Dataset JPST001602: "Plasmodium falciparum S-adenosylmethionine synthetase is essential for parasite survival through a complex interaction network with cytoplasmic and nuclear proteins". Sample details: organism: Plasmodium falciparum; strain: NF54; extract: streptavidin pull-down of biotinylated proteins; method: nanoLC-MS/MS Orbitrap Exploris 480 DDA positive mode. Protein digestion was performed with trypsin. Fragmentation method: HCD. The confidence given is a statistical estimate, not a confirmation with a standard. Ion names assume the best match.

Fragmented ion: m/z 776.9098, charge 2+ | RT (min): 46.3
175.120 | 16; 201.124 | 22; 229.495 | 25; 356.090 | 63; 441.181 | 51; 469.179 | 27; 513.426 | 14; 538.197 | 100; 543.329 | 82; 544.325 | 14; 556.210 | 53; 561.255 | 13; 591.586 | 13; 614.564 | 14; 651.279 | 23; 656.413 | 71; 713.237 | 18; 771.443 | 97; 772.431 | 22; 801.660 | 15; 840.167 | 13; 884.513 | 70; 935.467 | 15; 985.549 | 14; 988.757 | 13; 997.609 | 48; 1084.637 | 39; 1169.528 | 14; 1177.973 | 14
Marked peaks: y1 +R (175.120), y5 (543.329), y6 +L (656.413), y7 +D (771.443), y8 +I (884.513), y9 +L (997.609), y10 +S (1084.637), b3 +C[+39.9949]PD (356.090), b4 +L (469.179), b5 +S (556.210), b5-18 (538.197), b6-18 (651.279), a4 (441.181), LS internal (201.124)
Candidate peptides:
- C[+39.9949]PDLSLIDLPGITR, probability 70%
- something else, probability 30%
Observed mass: 1551.805 Da